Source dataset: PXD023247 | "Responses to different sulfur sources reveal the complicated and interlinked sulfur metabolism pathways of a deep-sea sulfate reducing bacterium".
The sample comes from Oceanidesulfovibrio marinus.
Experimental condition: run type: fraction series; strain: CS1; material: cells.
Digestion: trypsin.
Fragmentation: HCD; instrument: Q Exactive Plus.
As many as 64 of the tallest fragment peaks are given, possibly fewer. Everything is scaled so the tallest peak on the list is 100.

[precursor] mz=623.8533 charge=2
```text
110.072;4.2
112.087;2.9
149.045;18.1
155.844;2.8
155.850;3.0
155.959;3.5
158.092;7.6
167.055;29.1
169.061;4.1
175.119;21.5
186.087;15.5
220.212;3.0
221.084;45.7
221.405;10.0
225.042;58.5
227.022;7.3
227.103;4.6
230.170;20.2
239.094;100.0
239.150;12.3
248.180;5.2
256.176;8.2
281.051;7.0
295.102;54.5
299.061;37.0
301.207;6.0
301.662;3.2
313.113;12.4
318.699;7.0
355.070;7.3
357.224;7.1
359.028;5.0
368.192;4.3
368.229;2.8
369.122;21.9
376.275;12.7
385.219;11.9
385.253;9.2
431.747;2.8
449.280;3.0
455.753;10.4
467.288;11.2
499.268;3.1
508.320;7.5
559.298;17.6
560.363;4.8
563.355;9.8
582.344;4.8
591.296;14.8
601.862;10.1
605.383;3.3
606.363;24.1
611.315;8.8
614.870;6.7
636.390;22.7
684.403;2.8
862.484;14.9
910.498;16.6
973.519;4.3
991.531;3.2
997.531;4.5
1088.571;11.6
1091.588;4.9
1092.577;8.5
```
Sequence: VREPEPYK(+229.16) 0.50
Fragment ions:
m/z 112.087: immonium R-17
m/z 230.170: tag ion
m/z 239.150: b2-17
m/z 256.176: b2
m/z 357.224: a3
m/z 368.192: b3-17
m/z 376.275: y1
m/z 385.219: b3
m/z 431.747: y5^2
m/z 611.315: b5
m/z 636.390: y3
m/z 862.484: y5
m/z 973.519: y6-18
m/z 991.531: y6